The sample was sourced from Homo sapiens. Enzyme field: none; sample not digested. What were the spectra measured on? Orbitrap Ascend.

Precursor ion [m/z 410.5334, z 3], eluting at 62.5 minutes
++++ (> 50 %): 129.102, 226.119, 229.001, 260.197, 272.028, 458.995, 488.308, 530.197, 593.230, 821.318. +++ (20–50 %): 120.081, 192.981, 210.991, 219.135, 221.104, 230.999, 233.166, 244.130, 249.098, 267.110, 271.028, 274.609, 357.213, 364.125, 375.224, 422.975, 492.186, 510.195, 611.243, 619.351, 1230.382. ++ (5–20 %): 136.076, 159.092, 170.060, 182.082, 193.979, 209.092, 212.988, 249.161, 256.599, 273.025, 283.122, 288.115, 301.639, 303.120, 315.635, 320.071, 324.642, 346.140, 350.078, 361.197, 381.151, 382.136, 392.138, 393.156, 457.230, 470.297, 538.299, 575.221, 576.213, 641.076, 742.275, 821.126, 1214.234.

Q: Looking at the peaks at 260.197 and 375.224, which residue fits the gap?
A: For a gap of 115.027, the match is aspartate (D), with residue mass 115.027.

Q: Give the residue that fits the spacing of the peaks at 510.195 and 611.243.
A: The interval measures 101.048 and matches threonine (T), residue mass 101.048.

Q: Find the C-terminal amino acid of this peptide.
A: Leucine or isoleucine [L/I].

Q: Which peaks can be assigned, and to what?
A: 249.10 -> b2-18; 260.20 -> y2; 267.11 -> b2; 357.21 -> y3-18; 364.13 -> b3-18; 375.22 -> y3; 381.15 -> internal HDQ; 382.14 -> b3; 470.30 -> y4-18; 488.31 -> y4; 492.19 -> b4-18; 510.20 -> b4; 593.23 -> b5-18; 611.24 -> b5; 619.35 -> y5

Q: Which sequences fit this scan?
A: EHDQTMLDKL
Certainty: 0.99

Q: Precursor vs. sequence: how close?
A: We calculate m/z 410.5325, so the error is +2.1 ppm.